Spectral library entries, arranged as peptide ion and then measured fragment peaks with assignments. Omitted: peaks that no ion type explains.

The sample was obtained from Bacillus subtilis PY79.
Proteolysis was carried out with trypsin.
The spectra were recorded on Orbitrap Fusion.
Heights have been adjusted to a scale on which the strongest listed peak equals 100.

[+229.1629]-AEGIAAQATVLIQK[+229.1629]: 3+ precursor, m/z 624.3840
```
101.071, int 5 [Q immonium]
200.103, int 10 [int AQ]
201.124, int 2 [int TV]
230.171, int 21 [intact tag]
271.141, int 3 [int AAQ]
376.277, int 33 [y1]
430.251, int 3 [b2]
486.325, int 5 [y2-H2O]
487.272, int 10 [b3]
487.310, int 12 [y2-NH3]
504.336, int 45 [y2]
572.362, int 6 [a4]
600.357, int 40 [b4]
617.420, int 35 [y3]
643.400, int 2 [a5]
671.394, int 100 [b5]
714.438, int 2 [a6]
730.504, int 29 [y4]
742.432, int 72 [b6]
829.573, int 7 [y5]
870.490, int 28 [b7]
930.620, int 5 [y6]
941.526, int 19 [b8]
1001.659, int 2 [y7]
1024.563, int 32 [b9-H2O]
1042.575, int 7 [b9]
```
Match confidence: 0.99

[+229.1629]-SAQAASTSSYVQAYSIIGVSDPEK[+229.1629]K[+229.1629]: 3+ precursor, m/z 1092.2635
```
101.071, int 1 [Q immonium]
136.076, int 18 [Y immonium]
200.103, int 3 [int AQ]
228.134, int 3 [int VQ]
230.170, int 18 [intact tag]
233.092, int 2 [int SY-H2O]
251.103, int 2 [int SY]
317.202, int 4 [b1]
360.245, int 1 [a2]
376.276, int 8 [y1]
388.239, int 3 [b2]
488.304, int 2 [a3]
516.298, int 13 [b3]
559.340, int 2 [a4]
584.362, int 2 [int PEK[+229.1629]]
587.335, int 13 [b4]
658.372, int 28 [b5]
717.409, int 1 [a6]
727.393, int 7 [b6-H2O]
733.534, int 12 [y2]
745.405, int 16 [b6]
828.443, int 22 [b7-H2O]
846.453, int 9 [b7]
915.475, int 10 [b8-H2O]
933.481, int 6 [b8]
959.630, int 100 [y4]
1002.505, int 34 [b9-H2O]
1020.518, int 14 [b9]
1074.664, int 2 [y5]
1155.587, int 3 [a10]
1161.683, int 10 [y6]
1165.568, int 23 [b10-H2O]
1183.580, int 16 [b10]
1282.651, int 10 [b11]
1317.780, int 13 [y8]
1430.865, int 4 [y9]
```
Match confidence: 0.99

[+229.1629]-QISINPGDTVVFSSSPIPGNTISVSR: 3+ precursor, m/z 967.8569
```
120.081, int 4 [F immonium]
155.082, int 3 [int PG]
175.119, int 4 [y1]
230.171, int 5 [intact tag]
262.151, int 3 [y2]
269.125, int 3 [int NPG]
270.109, int 16 [int PGD]
358.230, int 7 [b1]
370.173, int 4 [int PGNT]
371.157, int 8 [int PGDT]
384.153, int 2 [int NPGD]
448.253, int 5 [y4]
471.314, int 9 [b2]
483.256, int 2 [int PGNTI]
540.337, int 3 [b3-H2O]
558.347, int 16 [b3]
643.436, int 3 [a4]
653.421, int 4 [b4-H2O]
662.386, int 2 [y6]
671.431, int 23 [b4]
757.479, int 5 [a5]
785.475, int 100 [b5]
833.453, int 4 [y8]
882.525, int 3 [b6]
913.481, int 5 [y9-NH3]
922.525, int 4 [b7-NH3]
930.503, int 45 [y9]
939.549, int 7 [b7]
1037.547, int 3 [b8-NH3]
1054.576, int 12 [b8]
1122.624, int 2 [y11-H2O]
1137.612, int 19 [b9-H2O]
1140.640, int 44 [y11]
1155.624, int 25 [b9]
1227.675, int 8 [y12]
1236.684, int 5 [b10-H2O]
1254.690, int 2 [b10]
1314.703, int 10 [y13]
1353.765, int 2 [b11]
1401.735, int 6 [y14]
1548.808, int 2 [y15]
```
Match confidence: 0.99